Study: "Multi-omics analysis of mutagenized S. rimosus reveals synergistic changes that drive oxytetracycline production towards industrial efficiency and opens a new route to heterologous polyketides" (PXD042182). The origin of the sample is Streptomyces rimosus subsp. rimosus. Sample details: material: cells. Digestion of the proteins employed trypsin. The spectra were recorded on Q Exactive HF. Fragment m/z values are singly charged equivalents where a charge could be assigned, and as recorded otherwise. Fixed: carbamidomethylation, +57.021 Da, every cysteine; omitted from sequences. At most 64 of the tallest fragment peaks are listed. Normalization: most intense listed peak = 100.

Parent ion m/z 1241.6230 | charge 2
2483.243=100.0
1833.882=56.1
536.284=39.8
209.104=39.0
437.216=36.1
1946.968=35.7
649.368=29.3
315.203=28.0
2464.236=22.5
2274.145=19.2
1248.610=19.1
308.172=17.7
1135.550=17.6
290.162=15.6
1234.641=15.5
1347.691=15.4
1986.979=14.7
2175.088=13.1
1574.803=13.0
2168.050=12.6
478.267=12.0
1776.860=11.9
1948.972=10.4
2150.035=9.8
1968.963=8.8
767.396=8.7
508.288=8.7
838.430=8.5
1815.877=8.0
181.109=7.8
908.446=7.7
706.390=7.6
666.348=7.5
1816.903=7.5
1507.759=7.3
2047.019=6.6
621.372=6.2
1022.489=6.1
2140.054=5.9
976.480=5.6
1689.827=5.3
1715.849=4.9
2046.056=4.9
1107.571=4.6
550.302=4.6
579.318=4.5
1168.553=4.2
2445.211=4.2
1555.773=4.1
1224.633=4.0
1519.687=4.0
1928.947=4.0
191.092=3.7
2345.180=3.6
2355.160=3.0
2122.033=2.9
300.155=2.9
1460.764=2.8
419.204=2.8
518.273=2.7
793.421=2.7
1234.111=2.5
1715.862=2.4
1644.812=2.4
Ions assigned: {"y3": 315.203, "y4": 478.267, "y5": 579.318, "y6": 666.348, "y7": 767.396, "y8": 838.430, "y11": 1248.610, "y13": 1460.764, "y14": 1574.803, "y15": 1689.827, "y16": 1776.860, "y17": 1833.882, "y18": 1946.968, "y20": 2175.088, "y21": 2274.145, "y22": 2345.180, "b2": 209.104, "b3": 308.172, "b4": 437.216, "b5": 536.284, "b6": 649.368, "b7": 706.390, "b8": 793.421, "b9": 908.446, "b10": 1022.489, "b12": 1234.641, "b14": 1507.759, "b15": 1644.812, "b16": 1715.849, "b17": 1816.903, "b20": 2168.050, "y17-H2O": 1815.877, "y18-H2O": 1928.947, "b2-H2O": 191.092, "b3-H2O": 290.162, "b4-H2O": 419.204, "b5-H2O": 518.273, "b19-H2O": 1986.979, "b20-H2O": 2150.035, "a2": 181.109, "a5": 508.288, "a6": 621.372, "a20": 2140.054, "internal AVE": 300.155}
Likeliest peptide: HAVEVLGSDNIVLCHATSTYPAK - almost certain
Modifications: only the fixed ones
Species: Streptomyces rimosus
Observed mass: 2481.231 Da
Order taken from the database: I11-V12, L13-C14, P21-K23